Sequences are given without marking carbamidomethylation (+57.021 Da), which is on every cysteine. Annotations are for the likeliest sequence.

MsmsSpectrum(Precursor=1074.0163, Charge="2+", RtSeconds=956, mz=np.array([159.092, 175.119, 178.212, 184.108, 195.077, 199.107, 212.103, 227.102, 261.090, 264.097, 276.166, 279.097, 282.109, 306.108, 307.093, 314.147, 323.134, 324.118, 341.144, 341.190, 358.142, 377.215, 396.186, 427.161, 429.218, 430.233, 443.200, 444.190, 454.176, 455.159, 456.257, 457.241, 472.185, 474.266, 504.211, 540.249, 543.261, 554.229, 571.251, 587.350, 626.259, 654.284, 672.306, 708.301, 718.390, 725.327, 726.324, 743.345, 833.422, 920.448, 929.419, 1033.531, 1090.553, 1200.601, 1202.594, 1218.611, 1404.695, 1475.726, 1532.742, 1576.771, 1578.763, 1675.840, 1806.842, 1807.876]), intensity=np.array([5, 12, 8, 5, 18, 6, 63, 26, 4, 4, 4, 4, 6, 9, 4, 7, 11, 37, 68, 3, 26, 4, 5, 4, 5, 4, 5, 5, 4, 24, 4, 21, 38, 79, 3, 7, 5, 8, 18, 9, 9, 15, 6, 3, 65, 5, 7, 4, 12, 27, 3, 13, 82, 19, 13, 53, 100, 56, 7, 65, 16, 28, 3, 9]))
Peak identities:
- 175.119: y1 +R
- 276.166: y2 +T
- 377.215: y3 +T
- 474.266: y4 +P
- 587.350: y5 +L
- 718.390: y6 +M
- 833.422: y7 +D
- 920.448: y8 +S
- 1033.531: y9 +L
- 1090.553: y10 +G
- 1218.611: y11 +Q
- 1404.695: y12 +W
- 1475.726: y13 +A
- 1576.771: y14 +T
- 1675.840: y15 +V
- 212.103: b2 +NP
- 341.144: b3 +E
- 472.185: b4 +M
- 571.251: b5 +V
- 672.306: b6 +T
- 743.345: b7 +A
- 929.419: b8 +W
- 456.257: y4-18
- 457.241: y4-17
- 1200.601: y11-18
- 195.077: b2-17
- 323.134: b3-18
- 324.118: b3-17
- 454.176: b4-18
- 455.159: b4-17
- 554.229: b5-17
- 654.284: b6-18
- 725.327: b7-18
- 184.108: a2
- 444.190: a4
- 543.261: a5
- 199.107: internal PT
- 227.102: internal PE
- 261.090: internal EM
- 358.142: internal PEM
- 443.200: internal AWQG
- 159.092: Imm-W
Leading candidate: NPEMVTAWQGLSDMLPTTR
Match confidence: 99%
Mods: none
Formula: C92H147N25O30S2
Monoisotopic mass: 2146.0187 Da
Mass error: -0.3 ppm
Explained intensity: 88%
Cleavages seen: 17 of 18
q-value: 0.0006

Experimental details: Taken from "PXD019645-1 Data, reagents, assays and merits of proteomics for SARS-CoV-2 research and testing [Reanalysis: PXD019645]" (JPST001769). Cell line proteomes, likely fractionated for deep coverage and in part stable isotope labelled; LC-MS/MS on Orbitrap Fusion Lumos; reprocessed with MaxQuant. Proteolytic enzyme: trypsin. Data acquired on Orbitrap Fusion Lumos.